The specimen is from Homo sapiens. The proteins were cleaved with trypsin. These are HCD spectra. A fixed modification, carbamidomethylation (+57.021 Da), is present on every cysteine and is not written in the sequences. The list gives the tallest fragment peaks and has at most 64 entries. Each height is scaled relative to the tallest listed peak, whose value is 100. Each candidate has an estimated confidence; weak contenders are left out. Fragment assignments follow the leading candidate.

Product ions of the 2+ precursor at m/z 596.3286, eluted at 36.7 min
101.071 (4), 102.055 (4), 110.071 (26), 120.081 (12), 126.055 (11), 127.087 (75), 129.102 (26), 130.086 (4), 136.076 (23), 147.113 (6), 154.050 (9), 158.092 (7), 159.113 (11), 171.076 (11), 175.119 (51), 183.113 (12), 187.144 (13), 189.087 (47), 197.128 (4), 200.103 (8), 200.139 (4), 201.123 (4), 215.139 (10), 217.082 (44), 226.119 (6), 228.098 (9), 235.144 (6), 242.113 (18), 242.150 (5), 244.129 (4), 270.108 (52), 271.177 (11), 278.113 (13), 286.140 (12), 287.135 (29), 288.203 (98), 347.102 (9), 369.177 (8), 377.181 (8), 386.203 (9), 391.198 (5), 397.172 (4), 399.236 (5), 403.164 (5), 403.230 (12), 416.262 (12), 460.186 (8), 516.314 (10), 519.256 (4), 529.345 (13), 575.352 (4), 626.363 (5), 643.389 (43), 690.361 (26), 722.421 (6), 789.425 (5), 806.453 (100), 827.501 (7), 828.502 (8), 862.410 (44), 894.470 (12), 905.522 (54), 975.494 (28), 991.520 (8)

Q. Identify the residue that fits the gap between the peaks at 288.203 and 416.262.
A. The residue matching the gap of 128.059 is glutamine (Q), residue mass 128.059.

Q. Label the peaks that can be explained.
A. {"175.119": "y1 +R", "288.203": "y2 +I", "416.262": "y3 +Q", "529.345": "y4 +I", "643.389": "y5 +N", "806.453": "y6 +Y", "905.522": "y7 +V", "287.135": "b2 +[+43.0058]-DK", "386.203": "b3 +V", "158.092": "y1-17", "271.177": "y2-17", "399.236": "y3-17", "626.363": "y5-17", "789.425": "y6-17", "270.108": "b2-17", "369.177": "b3-17", "242.150": "int(IQ)", "278.113": "int(YN)", "377.181": "int(VYN)", "391.198": "int(YNI)", "519.256": "int(YNIQ)", "101.071": "imm Q", "136.076": "imm Y"}

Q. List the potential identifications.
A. [+43.0058]-DKVYNIQIR (99%)